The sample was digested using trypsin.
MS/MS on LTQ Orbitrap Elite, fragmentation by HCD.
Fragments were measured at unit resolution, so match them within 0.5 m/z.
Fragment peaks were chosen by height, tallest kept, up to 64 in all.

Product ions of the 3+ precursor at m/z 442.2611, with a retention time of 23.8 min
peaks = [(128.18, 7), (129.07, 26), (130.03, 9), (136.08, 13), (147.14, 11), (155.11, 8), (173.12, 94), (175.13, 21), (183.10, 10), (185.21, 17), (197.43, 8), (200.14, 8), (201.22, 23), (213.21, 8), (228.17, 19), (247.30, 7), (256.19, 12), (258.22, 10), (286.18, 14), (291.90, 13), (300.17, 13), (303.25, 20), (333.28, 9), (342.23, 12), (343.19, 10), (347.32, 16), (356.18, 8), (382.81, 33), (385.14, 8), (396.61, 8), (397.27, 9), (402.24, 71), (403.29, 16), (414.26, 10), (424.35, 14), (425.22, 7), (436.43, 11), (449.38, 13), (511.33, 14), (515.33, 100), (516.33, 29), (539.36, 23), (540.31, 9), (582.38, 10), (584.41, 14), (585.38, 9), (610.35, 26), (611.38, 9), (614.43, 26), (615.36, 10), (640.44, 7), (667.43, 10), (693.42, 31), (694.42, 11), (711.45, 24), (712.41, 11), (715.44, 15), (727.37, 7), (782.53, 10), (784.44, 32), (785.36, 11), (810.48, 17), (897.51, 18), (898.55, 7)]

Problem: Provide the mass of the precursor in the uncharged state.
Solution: Neutral mass: 1323.761 Da; formula: (m/z − 1.00728) × 3.

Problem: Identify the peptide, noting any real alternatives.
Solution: ERGPVATVLVQR [99%]

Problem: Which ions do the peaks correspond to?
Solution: {"y1": 175.13, "a2 or y4^2+": 258.22, "b2": 286.18, "y2": 303.25, "b7-18^2+": 347.32, "b7^2+": 356.18, "y3": 402.24, "y3 M+1": 403.29, "p-18^3+": 436.43, "a5 or y10-18^2+": 511.33, "y4": 515.33, "y4 M+1": 516.33, "b5": 539.36, "b5 M+1": 540.31, "b6": 610.35, "b6 M+1": 611.38, "y5": 614.43, "y5 M+1": 615.36, "b7-18": 693.42, "b7-18 M+1": 694.42, "b7": 711.45, "b7 M+1": 712.41, "y6": 715.44, "b8": 810.48}

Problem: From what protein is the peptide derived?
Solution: Translation initiation factor IF-2 (infB, B8I6E7, Ruminiclostridium cellulolyticum), residues 851 to 862.